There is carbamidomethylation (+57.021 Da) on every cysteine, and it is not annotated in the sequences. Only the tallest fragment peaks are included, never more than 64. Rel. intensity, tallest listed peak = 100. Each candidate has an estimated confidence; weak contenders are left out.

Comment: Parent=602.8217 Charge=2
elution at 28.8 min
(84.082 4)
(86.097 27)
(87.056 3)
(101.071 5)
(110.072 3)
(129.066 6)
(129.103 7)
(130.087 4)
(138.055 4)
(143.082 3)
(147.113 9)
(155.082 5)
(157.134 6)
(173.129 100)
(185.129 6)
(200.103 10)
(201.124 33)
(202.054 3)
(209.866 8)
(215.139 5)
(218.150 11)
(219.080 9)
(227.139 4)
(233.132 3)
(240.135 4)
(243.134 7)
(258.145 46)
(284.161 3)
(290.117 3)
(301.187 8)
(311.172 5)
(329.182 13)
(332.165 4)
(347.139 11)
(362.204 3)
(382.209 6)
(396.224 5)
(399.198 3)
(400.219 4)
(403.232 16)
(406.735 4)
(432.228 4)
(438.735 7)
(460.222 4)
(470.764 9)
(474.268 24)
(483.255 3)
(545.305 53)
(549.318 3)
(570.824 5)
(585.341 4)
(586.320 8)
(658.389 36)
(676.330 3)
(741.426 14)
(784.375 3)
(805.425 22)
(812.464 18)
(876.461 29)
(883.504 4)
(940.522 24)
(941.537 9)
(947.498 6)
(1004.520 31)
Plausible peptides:
1) SLGAAM[Oxidation]IAAGQAK [0.99]
Theoretical neutral mass: 1203.6282 Da; Error: +0.6 ppm; Share of listed intensity explained: 86%; Bonds covered: 10 of 12; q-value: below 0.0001; Species: Cupriavidus necator; Observed mass: 1203.629 Da; Order taken from the database: S1-L2, G10-Q11
Fragment ions: 84.08: imm(K-NH3), 86.10: imm(L/I), 101.07: imm(Q), 129.07: int GA, 129.10: y1-H2O, 130.09: y1-NH3, 143.08: int AA, 147.11: y1, 157.13: int IA-CO, 173.13: a2, 185.13: int IA, 200.10: int QA, 201.12: b2, 218.15: y2, 219.08: int AM[Oxidation], 240.14: b3-H2O, 258.15: b3, 290.12: int AAM[Oxidation], 301.19: a4, 311.17: b4-H2O, 329.18: b4, 332.17: int AM[Oxidation]I, 347.14: int GAAM[Oxidation], 382.21: b5-H2O, 400.22: b5, 403.23: y4, 406.74: y9-CH4SO++, 438.74: y9++, 474.27: y5, 483.26: b6-CH4SO, 545.31: y6, 570.82: precursor-CH4SO++, 658.39: y7, 741.43: y8-CH4SO, 805.43: y8, 812.46: y9-CH4SO, 876.46: y9, 883.50: y10-CH4SO, 940.52: y11-CH4SO, 947.50: y10, 1004.52: y11

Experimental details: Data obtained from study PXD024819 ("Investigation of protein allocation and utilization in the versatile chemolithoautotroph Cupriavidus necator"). This one is from Cupriavidus necator H16. Sample details: strain: H16 (DSM 428); genome: GCA_000009285.2; material: whole cells; setting: chemostat steady state; medium: minimal medium, ammonium limitation (fructose carbon source); dilution rate: 0.25 per hour. Digestion: trypsin. The instrument in this experiment was Q Exactive HF; ions were fragmented by HCD.